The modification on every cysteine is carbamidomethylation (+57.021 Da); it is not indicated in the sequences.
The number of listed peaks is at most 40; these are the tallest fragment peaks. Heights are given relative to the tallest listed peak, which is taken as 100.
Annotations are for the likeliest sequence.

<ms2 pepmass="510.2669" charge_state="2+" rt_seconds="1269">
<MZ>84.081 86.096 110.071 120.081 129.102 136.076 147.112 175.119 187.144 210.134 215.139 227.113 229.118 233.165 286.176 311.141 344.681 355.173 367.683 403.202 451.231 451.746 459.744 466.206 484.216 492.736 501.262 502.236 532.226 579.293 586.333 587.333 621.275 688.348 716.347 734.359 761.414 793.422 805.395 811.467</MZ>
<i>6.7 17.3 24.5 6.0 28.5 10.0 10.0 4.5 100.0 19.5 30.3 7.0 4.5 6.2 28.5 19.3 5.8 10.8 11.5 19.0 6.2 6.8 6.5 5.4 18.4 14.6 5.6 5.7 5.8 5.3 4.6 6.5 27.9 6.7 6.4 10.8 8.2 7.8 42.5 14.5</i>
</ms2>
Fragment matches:
86.096  Imm-L/I
110.071  Imm-H
187.144  a2+
215.139  b2+
227.113  y2+
286.176  b3+
311.141  y6++
355.173  y4+
367.683  y7++
403.202  y8++
451.231  internal ALHE
459.744  y9++
466.206  y5-H2O+
484.216  y5+
501.262  p-H2O++
621.275  y6+
716.347  y7-H2O+
734.359  y7+
793.422  b8+
805.395  y8+
Proposed peptide: TIALHEAGHA
Probability: 99%
Modifications: none
Molecular formula: C44H70N14O14
Precursor mass error: -0.3 ppm
Bond coverage: 7 of 9
Protein: ATP-dependent zinc metalloprotease FtsH (ftsH, A0A2G9IGA4)
Location: 452-461
Species: Prevotella intermedia
Measured neutral mass: 1018.519 Da
Order taken from the database: A7-G8, H9-A10

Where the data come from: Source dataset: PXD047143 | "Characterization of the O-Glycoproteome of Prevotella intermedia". The sample material stems from Prevotella intermedia ATCC 25611 = DSM 20706. Conditions of this sample: strain: ATCC 25611. Digestion of the proteins employed trypsin. Note that the instrument was Orbitrap Fusion Lumos.